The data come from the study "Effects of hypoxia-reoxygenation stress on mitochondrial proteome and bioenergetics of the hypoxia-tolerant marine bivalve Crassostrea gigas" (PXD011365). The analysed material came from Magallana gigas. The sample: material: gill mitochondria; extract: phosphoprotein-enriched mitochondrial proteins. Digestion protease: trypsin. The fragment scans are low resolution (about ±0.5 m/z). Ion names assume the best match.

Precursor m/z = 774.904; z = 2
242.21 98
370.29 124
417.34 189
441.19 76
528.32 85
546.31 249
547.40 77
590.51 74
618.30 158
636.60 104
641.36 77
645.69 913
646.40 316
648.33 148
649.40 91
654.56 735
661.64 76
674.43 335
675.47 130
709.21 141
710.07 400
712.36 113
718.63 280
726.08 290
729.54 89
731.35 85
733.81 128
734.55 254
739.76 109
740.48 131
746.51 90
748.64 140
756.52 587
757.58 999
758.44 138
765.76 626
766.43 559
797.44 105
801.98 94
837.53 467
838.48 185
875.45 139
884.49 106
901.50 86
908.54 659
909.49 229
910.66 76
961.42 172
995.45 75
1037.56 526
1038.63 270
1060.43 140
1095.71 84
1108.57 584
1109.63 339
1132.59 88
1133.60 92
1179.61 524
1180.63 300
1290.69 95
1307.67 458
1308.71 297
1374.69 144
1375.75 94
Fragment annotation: y11++ at 654.56 | y7 at 908.54 | prec-H2O++ at 765.76 | y9 at 1108.57 | y8 at 1037.56 | y10 at 1179.61 | y6 at 837.53 | y11 at 1307.67 | y9 M+1 at 1109.63 | y5 at 674.43 | y10 M+1 at 1180.63 | y11 M+1 at 1308.71 | y12++ at 718.63 | y8 M+1 at 1038.63 | y4 at 546.31 | y7 M+1 at 909.49 | y3 at 417.34 | y6 M+1 at 838.48 | b12 at 1374.69 | b8 at 875.45 | y5 M+1 at 675.47 | b3 at 370.29 | b7 at 712.36 | b2 at 242.21 | y11-NH3 at 1290.69 | b12 M+1 at 1375.75 | b10 at 1132.59 | y4-H2O at 528.32 | b6 at 641.36 | y4 M+1 at 547.40 | b4 at 441.19 | y10++ at 590.51
Potential peptides:
* LQQAAEAYKELER, high
PTMs: none | Molecular formula: C67H109N19O23 | Monoisotopic mass: 1547.7944 Da | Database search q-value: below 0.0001 | Precursor neutral mass: 1547.793 Da | Residues the ladder does not order: L11-E12